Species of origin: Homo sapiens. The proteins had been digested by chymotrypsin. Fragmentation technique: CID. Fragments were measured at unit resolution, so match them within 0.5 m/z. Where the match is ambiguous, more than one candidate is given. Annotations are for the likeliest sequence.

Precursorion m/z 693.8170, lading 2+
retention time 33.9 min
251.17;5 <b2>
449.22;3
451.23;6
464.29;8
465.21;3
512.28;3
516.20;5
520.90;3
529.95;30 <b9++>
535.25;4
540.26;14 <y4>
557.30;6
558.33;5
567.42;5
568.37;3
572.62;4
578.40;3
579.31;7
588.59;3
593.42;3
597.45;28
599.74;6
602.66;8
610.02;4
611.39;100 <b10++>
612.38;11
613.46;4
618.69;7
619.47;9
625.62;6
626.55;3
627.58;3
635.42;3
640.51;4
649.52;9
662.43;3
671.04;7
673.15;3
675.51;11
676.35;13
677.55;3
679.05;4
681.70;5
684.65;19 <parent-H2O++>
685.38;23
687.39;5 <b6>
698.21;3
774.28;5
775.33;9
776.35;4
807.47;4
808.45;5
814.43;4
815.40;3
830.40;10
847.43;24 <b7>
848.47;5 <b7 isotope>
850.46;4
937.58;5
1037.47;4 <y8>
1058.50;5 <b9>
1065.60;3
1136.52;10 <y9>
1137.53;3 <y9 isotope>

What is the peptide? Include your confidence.
HLVAHEC[Carbamidomethyl]PNYF 0.99

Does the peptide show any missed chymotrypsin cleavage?
2 (after L2 and Y10).

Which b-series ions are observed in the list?
b2, b6, b7, b9 and b10.